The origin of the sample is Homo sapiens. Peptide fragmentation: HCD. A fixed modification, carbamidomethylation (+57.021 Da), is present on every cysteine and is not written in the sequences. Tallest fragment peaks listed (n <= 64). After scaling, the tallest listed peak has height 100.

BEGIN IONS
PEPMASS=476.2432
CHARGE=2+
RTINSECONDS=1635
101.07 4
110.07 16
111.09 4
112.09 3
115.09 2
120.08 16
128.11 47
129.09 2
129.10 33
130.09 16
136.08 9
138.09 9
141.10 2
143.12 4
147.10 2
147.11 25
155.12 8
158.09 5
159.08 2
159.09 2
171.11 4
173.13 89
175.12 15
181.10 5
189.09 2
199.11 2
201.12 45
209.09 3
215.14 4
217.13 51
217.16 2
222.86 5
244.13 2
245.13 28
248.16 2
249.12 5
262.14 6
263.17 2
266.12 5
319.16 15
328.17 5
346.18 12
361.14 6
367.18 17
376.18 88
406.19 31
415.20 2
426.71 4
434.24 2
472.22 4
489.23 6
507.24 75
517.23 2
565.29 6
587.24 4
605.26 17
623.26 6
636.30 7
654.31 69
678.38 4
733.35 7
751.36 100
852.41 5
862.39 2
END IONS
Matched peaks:
m/z 147.11: y1
m/z 262.14: y2
m/z 319.16: y3
m/z 406.19: y4
m/z 507.24: y5
m/z 654.31: y6
m/z 751.36: y7
m/z 376.18: y7^2+
m/z 852.41: y8
m/z 426.71: y8^2+
m/z 201.12: b2
m/z 129.10: y1-H2O
m/z 130.09: y1-NH3
m/z 244.13: y2-H2O
m/z 489.23: y5-H2O
m/z 636.30: y6-H2O
m/z 733.35: y7-H2O
m/z 367.18: y7-H2O^2+
m/z 173.13: a2
m/z 171.11: int. TP-CO
m/z 181.10: int. TP-H2O
m/z 189.09: int. TS
m/z 199.11: int. TP
m/z 217.13: int. PF-CO
m/z 245.13: int. PF
m/z 249.12: int. FT
m/z 328.17: int. TPF-H2O
m/z 346.18: int. TPF
m/z 361.14: int. TSGD
m/z 605.26: int. PFTSGD
m/z 120.08: imm F
Peptide call: VTPFTSGDK
Posterior probability: 0.99
Chemical formula: C42H66N10O15; Theoretical neutral mass: 950.4709 Da; Share of listed intensity explained: 81%; Bond coverage: 8 of 8; From protein: Short-chain specific acyl-CoA dehydrogenase, mitochondrial (ACADS, P16219); Residues: 140-148; Species: Homo sapiens; Observed mass: 950.472 Da; Stretches of unproven order: none